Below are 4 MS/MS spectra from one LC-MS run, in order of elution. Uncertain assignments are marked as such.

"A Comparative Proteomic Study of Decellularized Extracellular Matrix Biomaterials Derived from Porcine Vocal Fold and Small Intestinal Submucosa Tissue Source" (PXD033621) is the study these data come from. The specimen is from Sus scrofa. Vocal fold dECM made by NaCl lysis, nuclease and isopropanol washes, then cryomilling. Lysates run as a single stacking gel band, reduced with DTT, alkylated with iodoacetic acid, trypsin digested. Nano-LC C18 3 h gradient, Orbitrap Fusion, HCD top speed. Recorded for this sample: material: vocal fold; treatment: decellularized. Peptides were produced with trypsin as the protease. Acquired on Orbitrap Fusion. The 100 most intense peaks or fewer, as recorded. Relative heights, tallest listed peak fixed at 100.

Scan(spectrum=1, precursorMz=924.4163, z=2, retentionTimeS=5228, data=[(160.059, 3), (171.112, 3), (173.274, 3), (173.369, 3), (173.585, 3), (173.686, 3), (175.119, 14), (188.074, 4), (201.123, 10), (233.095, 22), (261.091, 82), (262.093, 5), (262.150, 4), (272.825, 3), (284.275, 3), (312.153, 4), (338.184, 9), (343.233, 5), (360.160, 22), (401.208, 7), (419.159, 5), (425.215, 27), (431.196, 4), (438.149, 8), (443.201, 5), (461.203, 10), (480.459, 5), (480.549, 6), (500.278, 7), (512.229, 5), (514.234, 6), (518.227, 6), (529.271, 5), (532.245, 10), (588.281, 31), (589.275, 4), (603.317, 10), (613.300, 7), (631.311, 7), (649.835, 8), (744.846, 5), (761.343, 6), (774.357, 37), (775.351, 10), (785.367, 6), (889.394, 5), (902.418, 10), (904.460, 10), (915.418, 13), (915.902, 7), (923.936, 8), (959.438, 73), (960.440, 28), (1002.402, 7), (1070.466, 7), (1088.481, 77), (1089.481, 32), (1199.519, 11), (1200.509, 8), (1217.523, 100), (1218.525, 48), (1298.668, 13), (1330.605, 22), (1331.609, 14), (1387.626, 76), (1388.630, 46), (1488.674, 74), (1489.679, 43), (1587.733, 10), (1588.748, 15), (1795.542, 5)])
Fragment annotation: 175.12 is y1 | 338.18 is y2 | 425.22 is y3 | 588.28 is y4 | 774.36 is y5 | 902.42 is y6 | 959.44 is y7 | 1088.48 is y8 | 1217.52 is y9 | 1330.61 is y10 | 1387.63 is y11 | 1488.67 is y12 | 744.85 is y12²⁺ | 1587.73 is y13 | 261.09 is b2 | 360.16 is b3 | 461.20 is b4 | 518.23 is b5 | 631.31 is b6 | 889.39 is b8 | 1070.47 is y8-H2O | 1199.52 is y9-H2O | 785.37 is y13-H2O²⁺ | 443.20 is b4-H2O | 613.30 is b6-H2O | 233.10 is a2 | 603.32 is a6 | 915.42 is precursor-H2O²⁺ | 915.90 is precursor-NH3²⁺ | 171.11 is int(GL) | 201.12 is int(VT) | 262.09 is b2+i | 960.44 is y7+i | 1089.48 is y8+i | 1218.53 is y9+i | 1331.61 is y10+i | 1388.63 is y11+i | 1489.68 is y12+i | 1588.75 is y13+i
Match: MEVTGLEEGQWYSYR [secure, 99%]
Matched intensity: 85%
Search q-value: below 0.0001

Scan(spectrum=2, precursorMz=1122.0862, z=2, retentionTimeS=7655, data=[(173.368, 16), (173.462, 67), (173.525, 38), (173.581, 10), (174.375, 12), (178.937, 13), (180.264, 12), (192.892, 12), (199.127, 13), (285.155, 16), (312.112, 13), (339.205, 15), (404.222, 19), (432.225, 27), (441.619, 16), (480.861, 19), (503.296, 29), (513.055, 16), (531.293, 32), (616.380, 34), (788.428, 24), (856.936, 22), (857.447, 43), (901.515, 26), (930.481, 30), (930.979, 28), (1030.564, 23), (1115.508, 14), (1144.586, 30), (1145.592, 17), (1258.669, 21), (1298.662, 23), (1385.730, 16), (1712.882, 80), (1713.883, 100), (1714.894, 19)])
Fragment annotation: 503.30 is y4 | 616.38 is y5 | 788.43 is y7 | 901.52 is y8 | 1030.56 is y9 | 1144.59 is y10 | 1385.73 is y12 | 1712.88 is y15 | 856.94 is y15²⁺ | 930.48 is y16²⁺ | 531.29 is b6 | 285.16 is int(GVGA) | 930.98 is y16²⁺+i | 1145.59 is y10+i | 1713.88 is y15+i | 1714.89 is y15+2i
Match: VGVGAFPTEQINEIGDLLQSR [probable, 90%]
Matched intensity: 56%
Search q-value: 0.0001

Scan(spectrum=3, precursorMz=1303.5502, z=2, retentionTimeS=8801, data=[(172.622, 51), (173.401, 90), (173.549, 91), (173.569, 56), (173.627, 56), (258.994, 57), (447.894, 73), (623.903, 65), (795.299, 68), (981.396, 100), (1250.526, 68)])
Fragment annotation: 795.30 is y7 | 981.40 is y8
Match: GDC(+58.01)FILDLGNDIYQWC(+58.01)GSNSNR [uncertain, 60%]

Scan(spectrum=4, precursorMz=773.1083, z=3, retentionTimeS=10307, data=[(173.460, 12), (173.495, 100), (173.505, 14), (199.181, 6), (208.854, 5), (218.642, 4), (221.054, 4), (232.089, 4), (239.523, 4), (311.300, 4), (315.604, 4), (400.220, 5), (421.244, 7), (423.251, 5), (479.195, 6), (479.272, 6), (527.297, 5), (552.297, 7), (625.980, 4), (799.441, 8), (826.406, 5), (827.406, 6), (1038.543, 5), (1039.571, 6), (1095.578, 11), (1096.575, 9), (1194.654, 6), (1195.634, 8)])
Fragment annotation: 552.30 is y4 | 826.41 is y6 | 1038.54 is y8 | 1095.58 is y9 | 1194.65 is y10 | 199.18 is a2 | 1096.58 is y9+i
Match: IIPAIATTTAAVVGLVC(+58.01)LELYK [uncertain, 60%]